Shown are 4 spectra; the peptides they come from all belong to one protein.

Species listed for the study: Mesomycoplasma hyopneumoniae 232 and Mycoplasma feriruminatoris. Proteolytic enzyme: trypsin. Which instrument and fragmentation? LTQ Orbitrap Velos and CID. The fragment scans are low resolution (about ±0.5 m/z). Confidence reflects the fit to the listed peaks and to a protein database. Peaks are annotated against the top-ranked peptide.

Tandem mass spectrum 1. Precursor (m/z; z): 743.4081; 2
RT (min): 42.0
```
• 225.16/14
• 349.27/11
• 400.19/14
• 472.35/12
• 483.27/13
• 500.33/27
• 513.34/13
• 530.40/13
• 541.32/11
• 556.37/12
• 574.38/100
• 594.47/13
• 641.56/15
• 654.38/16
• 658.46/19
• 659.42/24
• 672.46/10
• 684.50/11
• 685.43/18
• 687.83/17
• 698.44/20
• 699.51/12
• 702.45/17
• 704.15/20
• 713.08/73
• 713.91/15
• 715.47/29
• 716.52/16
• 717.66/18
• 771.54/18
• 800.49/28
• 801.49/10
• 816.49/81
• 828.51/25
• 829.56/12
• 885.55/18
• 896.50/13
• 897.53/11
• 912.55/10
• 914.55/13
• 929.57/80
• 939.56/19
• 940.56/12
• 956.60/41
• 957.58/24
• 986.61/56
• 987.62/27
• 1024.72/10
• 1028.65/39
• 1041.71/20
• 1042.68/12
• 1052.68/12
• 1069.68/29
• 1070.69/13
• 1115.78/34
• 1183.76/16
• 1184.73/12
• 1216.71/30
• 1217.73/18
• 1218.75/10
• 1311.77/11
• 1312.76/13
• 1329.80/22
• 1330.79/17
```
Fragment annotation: y4 at 530.40 | y5 +Q at 658.46 | y6 +I at 771.54 | y7 +N at 885.55 | y8 +T at 986.61 | y9 +E at 1115.78 | y10 +T at 1216.71 | y11 +L at 1329.80 | b4 at 500.33 | b6 +TN at 715.47 | b7 +I at 828.51 | b8 +Q at 956.60 | b9 +I at 1069.68 | b10 +N at 1183.76 | b11 +Q at 1311.77 | y4-NH3 at 513.34 | y11-NH3 at 1312.76 | b4-NH3 at 483.27 | b6-NH3 at 698.44 | b8-NH3 at 939.56 | b9-NH3 at 1052.68 | a4 at 472.35 | a7 at 800.49 | a9 at 1041.71 | b6 isotope at 716.52 | b7 isotope at 829.56 | b8-NH3 isotope at 940.56 | b8 isotope at 957.58 | y8 isotope at 987.62 | b9 isotope at 1070.69 | b10 isotope at 1184.73 | y10 isotope at 1217.73 | y11 isotope at 1330.79
Top hit: RLTETNIQINQR
Assignment confidence: 0.99
Also possible: none close

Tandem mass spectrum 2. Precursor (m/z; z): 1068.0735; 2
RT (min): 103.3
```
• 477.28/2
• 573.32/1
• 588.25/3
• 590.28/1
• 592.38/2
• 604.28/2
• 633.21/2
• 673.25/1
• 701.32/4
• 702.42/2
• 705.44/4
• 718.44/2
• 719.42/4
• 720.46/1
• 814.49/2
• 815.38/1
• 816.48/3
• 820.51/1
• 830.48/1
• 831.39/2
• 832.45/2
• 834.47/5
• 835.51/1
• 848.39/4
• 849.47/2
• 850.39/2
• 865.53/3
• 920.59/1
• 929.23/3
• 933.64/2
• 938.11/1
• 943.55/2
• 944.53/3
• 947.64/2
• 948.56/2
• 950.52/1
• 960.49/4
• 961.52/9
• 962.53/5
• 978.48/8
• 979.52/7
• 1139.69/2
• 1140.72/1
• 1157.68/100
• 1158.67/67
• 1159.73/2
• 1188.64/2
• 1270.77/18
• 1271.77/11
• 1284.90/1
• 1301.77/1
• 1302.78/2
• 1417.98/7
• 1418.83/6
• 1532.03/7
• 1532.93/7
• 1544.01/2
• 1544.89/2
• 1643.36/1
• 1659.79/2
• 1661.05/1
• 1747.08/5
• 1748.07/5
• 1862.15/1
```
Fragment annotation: y5 at 477.28 | y6 +D at 592.38 | y7 +I at 705.44 | y8 +E at 834.47 | y9 +L at 947.64 | y11 +PL at 1157.68 | y12 +I at 1270.77 | y13 +F at 1417.98 | y14 +N at 1532.03 | y16 +SQ at 1747.08 | b6 at 718.44 | b7 +F at 865.53 | b8 +I at 978.48 | b10 +PL at 1188.64 | y8-H2O at 816.48 | y17-H2O^2 at 929.23 | b6-NH3 at 701.32 | b7-NH3 at 848.39 | b8-H2O at 960.49 | b8-NH3 at 961.52 | b6-NH3 isotope at 702.42 | y8 isotope at 835.51 | b7-NH3 isotope at 849.47 | b8-NH3 isotope at 962.53 | y11 isotope at 1158.67 | y12 isotope at 1271.77 | y13 isotope at 1418.83 | y14 isotope at 1532.93 | y16 isotope at 1748.07
Top hit: FIQSQNFIPLLEIDTTGAK
Assignment confidence: 0.99
Also possible: none close

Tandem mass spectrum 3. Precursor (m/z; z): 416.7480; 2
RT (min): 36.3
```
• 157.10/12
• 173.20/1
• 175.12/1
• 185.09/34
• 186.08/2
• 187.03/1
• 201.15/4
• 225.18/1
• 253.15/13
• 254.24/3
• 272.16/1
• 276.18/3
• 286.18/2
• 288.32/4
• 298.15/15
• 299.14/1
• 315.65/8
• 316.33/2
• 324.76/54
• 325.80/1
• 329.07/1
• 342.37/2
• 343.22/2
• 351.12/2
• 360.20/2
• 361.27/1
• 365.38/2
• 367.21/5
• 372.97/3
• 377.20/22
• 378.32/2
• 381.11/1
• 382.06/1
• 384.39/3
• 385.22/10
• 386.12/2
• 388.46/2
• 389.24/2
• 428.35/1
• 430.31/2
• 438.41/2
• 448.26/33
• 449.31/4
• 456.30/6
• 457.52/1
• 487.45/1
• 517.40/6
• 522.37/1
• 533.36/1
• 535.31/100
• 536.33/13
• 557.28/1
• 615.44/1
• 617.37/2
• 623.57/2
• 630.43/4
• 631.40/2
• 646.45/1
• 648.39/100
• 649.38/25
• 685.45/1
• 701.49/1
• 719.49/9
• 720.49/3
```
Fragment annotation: y2 +TR at 276.18 | y3 +T at 377.20 | y4 +A at 448.26 | y5 +S at 535.31 | y6 +I at 648.39 | y6^2 at 324.76 | y7 +A at 719.49 | b2 +LA at 185.09 | b3 +I at 298.15 | b4 +S at 385.22 | b5 +A at 456.30 | y5-H2O at 517.40 | y6-H2O^2 at 315.65 | b4-H2O at 367.21 | a2 or y1-H2O at 157.10 | y3 isotope at 378.32 | b4 isotope at 386.12 | y4 isotope at 449.31 | y5 isotope at 536.33 | y6 isotope at 649.38 | y7 isotope at 720.49
Top hit: LAISATTR
Assignment confidence: 0.99
Also possible: none close

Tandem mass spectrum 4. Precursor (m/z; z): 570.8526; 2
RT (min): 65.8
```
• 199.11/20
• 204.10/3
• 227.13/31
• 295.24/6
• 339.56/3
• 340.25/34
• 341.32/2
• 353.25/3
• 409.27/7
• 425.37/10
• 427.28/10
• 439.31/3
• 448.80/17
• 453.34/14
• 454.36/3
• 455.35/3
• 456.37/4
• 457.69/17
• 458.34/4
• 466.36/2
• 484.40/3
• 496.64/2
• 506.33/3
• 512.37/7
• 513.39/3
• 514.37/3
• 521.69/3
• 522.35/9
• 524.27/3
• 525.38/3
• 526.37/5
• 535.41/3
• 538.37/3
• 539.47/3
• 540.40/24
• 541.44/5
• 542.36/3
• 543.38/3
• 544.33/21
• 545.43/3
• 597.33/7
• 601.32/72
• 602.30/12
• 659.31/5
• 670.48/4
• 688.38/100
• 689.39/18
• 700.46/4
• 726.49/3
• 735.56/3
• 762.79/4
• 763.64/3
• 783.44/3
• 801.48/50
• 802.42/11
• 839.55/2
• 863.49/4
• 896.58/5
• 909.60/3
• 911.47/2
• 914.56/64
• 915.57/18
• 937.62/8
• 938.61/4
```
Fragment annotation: y2 +GK at 204.10 | y6 at 544.33 | y7 +G at 601.32 | y8 +S at 688.38 | y9 +L at 801.48 | y10 +I at 914.56 | y10^2 at 457.69 | y11^2 +I at 514.37 | b2 +LI at 227.13 | b3 +I at 340.25 | b4 +L at 453.34 | b5 +S at 540.40 | b6 +G at 597.33 | b10 at 937.62 | y6-H2O at 526.37 | y9-H2O at 783.44 | y10-H2O at 896.58 | y10-H2O^2 at 448.80 | b5-H2O at 522.35 | a2 at 199.11 | a4 at 425.37 | a5 at 512.37 | a10 at 909.60 | b4 isotope at 454.36 | b5 isotope at 541.44 | y6 isotope at 545.43 | y7 isotope at 602.30 | y8 isotope at 689.39 | y9 isotope at 802.42 | y10 isotope at 915.57 | b10 isotope at 938.61
Top hit: LIILSGPSGVGK
Assignment confidence: 0.99
Also possible: none close

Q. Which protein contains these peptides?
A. Guanylate kinase (gmk, Q601H3, Mesomycoplasma hyopneumoniae).

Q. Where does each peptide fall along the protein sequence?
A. LIILSGPSGVGK (8-19), LAISATTR (36-43), FIQSQNFIPLLEIDTTGAK (92-110), RLTETNIQINQR (145-156).

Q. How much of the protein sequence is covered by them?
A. Sequence coverage: 51/197 residues, 26%.